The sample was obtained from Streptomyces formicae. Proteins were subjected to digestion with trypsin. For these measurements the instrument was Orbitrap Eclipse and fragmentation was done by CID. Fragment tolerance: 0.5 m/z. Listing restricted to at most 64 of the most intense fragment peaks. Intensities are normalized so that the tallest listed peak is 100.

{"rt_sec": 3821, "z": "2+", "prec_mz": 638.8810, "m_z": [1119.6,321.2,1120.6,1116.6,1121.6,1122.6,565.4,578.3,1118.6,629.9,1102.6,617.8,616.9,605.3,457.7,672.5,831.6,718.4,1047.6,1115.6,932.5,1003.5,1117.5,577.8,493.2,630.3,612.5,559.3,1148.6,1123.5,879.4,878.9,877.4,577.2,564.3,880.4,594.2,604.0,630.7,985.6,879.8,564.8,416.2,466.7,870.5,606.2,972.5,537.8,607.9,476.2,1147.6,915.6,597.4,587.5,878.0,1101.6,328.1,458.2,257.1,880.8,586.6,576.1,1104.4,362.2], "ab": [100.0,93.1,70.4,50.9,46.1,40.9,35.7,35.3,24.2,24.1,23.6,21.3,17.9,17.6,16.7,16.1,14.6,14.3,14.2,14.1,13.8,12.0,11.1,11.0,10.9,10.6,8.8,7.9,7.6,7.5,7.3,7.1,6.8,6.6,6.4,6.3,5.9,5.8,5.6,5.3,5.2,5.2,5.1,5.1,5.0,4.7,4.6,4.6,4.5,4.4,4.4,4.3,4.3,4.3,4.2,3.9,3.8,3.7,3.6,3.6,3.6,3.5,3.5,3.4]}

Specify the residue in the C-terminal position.
Arginine (R)

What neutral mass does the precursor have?
Subtract 1.00728 from the m/z and multiply the result by 2: 1275.747 Da.

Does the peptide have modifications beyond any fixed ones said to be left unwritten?
The answer is yes: a TMTpro tag on the N-terminus.

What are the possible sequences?
(+304.21)-GNELLTAVR (99%)

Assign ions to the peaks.
257.1 is y_2-NH3 | 328.1 is y_3-NH3 | 362.2 is b_1 | 476.2 is b_2 | 559.3 is y_5 | 577.2 is a_3 | 605.3 is b_3 | 606.2 is b_3 M+1 | 629.9 is precursor-H2O^2+ | 672.5 is y_6 | 718.4 is b_4 | 831.6 is b_5 | 932.5 is b_6 | 985.6 is b_7-H2O | 1003.5 is b_7 | 1102.6 is b_8

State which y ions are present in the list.
y5 and y6.

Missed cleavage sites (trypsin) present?
Missed cleavages: none.

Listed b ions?
b1, b2, b3, b4, b5, b6, b7 and b8.

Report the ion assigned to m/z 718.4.
m/z 718.4 is labelled b_4, which refers to the first 4 residues (GNEL), charge 1+.